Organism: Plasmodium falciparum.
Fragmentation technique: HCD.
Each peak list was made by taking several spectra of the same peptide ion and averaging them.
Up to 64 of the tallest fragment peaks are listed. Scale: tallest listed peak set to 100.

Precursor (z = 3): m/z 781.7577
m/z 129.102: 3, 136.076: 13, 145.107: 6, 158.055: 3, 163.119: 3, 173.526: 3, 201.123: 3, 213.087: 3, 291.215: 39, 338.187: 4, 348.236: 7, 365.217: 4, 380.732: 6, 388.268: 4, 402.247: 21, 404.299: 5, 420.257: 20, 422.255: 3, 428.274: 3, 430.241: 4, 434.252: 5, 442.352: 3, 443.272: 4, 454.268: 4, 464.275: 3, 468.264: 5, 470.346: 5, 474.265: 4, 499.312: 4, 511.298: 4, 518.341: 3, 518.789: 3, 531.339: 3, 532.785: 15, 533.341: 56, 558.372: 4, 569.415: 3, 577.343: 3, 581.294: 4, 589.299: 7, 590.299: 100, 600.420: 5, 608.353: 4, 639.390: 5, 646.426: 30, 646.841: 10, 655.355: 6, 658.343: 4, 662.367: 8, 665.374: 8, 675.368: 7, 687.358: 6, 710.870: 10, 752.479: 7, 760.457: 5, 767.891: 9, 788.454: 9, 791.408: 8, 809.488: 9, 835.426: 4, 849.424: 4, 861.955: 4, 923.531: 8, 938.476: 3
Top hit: (+144.10)-YRGPGIFEDLQNYILEK(+144.10)
Match confidence: 0.99
PTMs: an iTRAQ 4-plex tag on the N-terminus and an iTRAQ 4-plex tag on K17
Calculated monoisotopic mass: 2342.2514 Da
Bond coverage: 13 of 16
Fragment assignments:
m/z 129.102: 3 <?>, 136.076: 13 <immonium Y>, 145.107: 6 <tag ion>, 158.055: 3 <?>, 163.119: 3 <?>, 173.526: 3 <?>, 201.123: 3 <?>, 213.087: 3 <?>, 291.215: 39 <y1>, 338.187: 4 <b5²⁺>, 348.236: 7 <?>, 365.217: 4 <?>, 380.732: 6 <?>, 388.268: 4 <?>, 402.247: 21 <y2-H2O>, 404.299: 5 <?>, 420.257: 20 <y2>, 422.255: 3 <?>, 428.274: 3 <?>, 430.241: 4 <?>, 434.252: 5 <?>, 442.352: 3 <?>, 443.272: 4 <?>, 454.268: 4 <?>, 464.275: 3 <b2>, 468.264: 5 <b7²⁺>, 470.346: 5 <?>, 474.265: 4 <?>, 499.312: 4 <?>, 511.298: 4 <?>, 518.341: 3 <?>, 518.789: 3 <?>, 531.339: 3 <?>, 532.785: 15 <b8²⁺>, 533.341: 56 <y3>, 558.372: 4 <?>, 569.415: 3 <?>, 577.343: 3 <?>, 581.294: 4 <b9-H2O²⁺>, 589.299: 7 <?>, 590.299: 100 <b9²⁺>, 600.420: 5 <?>, 608.353: 4 <?>, 639.390: 5 <?>, 646.426: 30 <y4>, 646.841: 10 <b10²⁺>, 655.355: 6 <?>, 658.343: 4 <b5-NH3>, 662.367: 8 <?>, 665.374: 8 <?>, 675.368: 7 <b5>, 687.358: 6 <?>, 710.870: 10 <b11²⁺>, 752.479: 7 <?>, 760.457: 5 <a6>, 767.891: 9 <b12²⁺>, 788.454: 9 <b6>, 791.408: 8 <?>, 809.488: 9 <y5>, 835.426: 4 <?>, 849.424: 4 <b13²⁺>, 861.955: 4 <?>, 923.531: 8 <y6>, 938.476: 3 <?>